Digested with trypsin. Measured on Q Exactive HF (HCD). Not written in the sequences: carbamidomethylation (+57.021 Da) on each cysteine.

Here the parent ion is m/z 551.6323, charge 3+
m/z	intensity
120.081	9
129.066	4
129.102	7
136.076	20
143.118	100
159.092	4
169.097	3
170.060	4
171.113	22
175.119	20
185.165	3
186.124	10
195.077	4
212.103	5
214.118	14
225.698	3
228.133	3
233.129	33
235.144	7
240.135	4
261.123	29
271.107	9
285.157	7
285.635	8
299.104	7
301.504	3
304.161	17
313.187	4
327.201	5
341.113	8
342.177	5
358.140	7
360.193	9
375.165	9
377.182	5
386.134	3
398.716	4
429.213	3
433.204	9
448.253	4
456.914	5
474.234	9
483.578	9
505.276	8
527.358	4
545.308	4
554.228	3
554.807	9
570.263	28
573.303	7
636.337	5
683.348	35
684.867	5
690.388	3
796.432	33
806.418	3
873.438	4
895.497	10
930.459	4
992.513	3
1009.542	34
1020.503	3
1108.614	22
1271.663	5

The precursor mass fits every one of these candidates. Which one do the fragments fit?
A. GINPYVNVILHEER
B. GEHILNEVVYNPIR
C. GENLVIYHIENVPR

Candidate A, GINPYVNVILHEER.

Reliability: 99%
Identified fragments:
175.119 y1
304.161 y2
433.204 y3
570.263 y4
285.635 y4^2+
683.348 y5
342.177 y5^2+
796.432 y6
398.716 y6^2+
895.497 y7
448.253 y7^2+
1009.542 y8
505.276 y8^2+
1108.614 y9
554.807 y9^2+
1271.663 y10
636.337 y10^2+
684.867 y11^2+
456.914 y11^3+
171.113 b2
285.157 b3
992.513 y8-17
143.118 a2
186.124 internal VN-28
212.103 internal NP
214.118 internal VN
228.133 internal IN
233.129 internal PY-28
261.123 internal PY
313.187 internal VNV
327.201 internal NVI
360.193 internal PYV
375.165 internal NPY
377.182 internal YVN
474.234 internal NPYV
573.303 internal PYVNV
136.076 imm(Y)